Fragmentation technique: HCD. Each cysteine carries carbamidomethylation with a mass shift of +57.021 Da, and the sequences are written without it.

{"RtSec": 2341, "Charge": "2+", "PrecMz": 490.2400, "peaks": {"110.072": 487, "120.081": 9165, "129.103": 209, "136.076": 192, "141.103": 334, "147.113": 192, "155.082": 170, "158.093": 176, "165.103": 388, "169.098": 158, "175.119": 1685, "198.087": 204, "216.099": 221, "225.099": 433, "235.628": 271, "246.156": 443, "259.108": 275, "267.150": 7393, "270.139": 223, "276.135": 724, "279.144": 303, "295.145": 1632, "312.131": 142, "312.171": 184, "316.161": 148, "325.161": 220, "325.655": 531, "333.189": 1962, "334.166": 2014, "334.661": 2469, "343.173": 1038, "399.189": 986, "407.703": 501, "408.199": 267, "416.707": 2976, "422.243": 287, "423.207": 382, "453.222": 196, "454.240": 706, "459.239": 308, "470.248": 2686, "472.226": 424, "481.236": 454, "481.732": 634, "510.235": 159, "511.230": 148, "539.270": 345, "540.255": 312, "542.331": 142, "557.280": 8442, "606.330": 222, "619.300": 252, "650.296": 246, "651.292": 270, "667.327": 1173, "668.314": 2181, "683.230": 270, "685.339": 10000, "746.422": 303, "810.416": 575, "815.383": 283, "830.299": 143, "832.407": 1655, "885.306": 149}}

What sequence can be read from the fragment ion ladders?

Neutral mass 978.465 Da (precursor m/z 490.2400, 2+).

y series, C-terminal residue first, counted from water plus a proton (19.018):
y1 175.119: +156.101 = R
y2 246.156: +71.037 = A
y3 333.189: +87.033 = S
y4 470.248: +137.059 = H
y5 557.280: +87.032 = S
y6 685.339: +128.059 = Q
y7 832.407: +147.068 = F
Going from the last y ion to the whole peptide (MH+): 147.07 = F

b ladder from the N-terminus, baseline proton = 1.007:
b2 295.145: +294.138 = a gap consistent with F + F
b3 423.207: +128.062 = Q
b4 510.235: +87.028 = S

Spectrum assigned to FFQSHSAR (calc. 978.467 Da).

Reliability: almost certain, 99%
Fragment annotation: y1 +R (175.12); y2 +A (246.16); y3 +S (333.19); y4 +H (470.25); y4^2+ (235.63); y5 +S (557.28); y5^2+ (279.14); y6 +Q (685.34); y6^2+ (343.17); y7 +F (832.41); y7^2+ (416.71); b2 +FF (295.15); b3 +Q (423.21); b4 +S (510.24); y1-17 (158.09); y3-17 (316.16); y4-17 (453.22); y5-18 (539.27); y5-17 (540.26); y5-18^2+ (270.14); y6-18 (667.33); y6-17 (668.31); y6-18^2+ (334.17); y6-17^2+ (334.66); y7-17 (815.38); y7-18^2+ (407.70); y7-17^2+ (408.20); a2 (267.15); prec-18^2+ (481.24); prec-17^2+ (481.73); int QS-18 (198.09); int QS (216.10); int SH (225.10); int FQ (276.14); int SHS (312.13); imm(H) (110.07); imm(F) (120.08)